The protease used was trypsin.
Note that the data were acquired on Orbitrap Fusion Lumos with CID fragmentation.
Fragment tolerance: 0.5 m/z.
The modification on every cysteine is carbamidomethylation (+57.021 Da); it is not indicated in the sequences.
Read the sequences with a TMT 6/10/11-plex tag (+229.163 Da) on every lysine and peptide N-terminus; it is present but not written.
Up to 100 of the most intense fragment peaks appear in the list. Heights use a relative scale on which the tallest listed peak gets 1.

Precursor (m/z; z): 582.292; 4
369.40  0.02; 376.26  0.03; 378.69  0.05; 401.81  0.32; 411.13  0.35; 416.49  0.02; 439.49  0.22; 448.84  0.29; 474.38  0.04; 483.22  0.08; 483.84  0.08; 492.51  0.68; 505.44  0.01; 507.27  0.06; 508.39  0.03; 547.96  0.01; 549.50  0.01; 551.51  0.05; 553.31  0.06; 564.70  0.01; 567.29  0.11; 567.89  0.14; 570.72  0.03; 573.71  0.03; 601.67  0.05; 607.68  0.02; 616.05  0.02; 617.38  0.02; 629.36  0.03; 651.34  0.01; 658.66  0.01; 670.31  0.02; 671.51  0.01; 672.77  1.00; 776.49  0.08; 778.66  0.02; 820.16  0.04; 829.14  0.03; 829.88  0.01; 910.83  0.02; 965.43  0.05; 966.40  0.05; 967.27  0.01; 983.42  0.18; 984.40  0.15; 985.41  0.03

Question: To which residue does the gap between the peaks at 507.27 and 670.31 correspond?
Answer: The match is tyrosine (Y): gap 163.04, residue mass 163.06.

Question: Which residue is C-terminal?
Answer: R, that is, arginine.

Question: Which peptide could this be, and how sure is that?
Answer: HHLGLCWPIPDTYMNSR
Match confidence: 0.99
Next best: none

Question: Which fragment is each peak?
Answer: {"y3": 376.26, "b8³⁺": 411.13, "b9³⁺": 448.84, "b6²⁺": 474.38, "y8²⁺": 492.51, "y4": 507.27, "y4 13C": 508.39, "b7²⁺": 567.29, "b8²⁺": 616.05, "y5": 670.31, "b9²⁺": 672.77, "b11²⁺": 778.66, "b12²⁺": 829.14, "y8-H2O": 965.43, "y8": 983.42}

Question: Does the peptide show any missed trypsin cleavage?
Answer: It has none.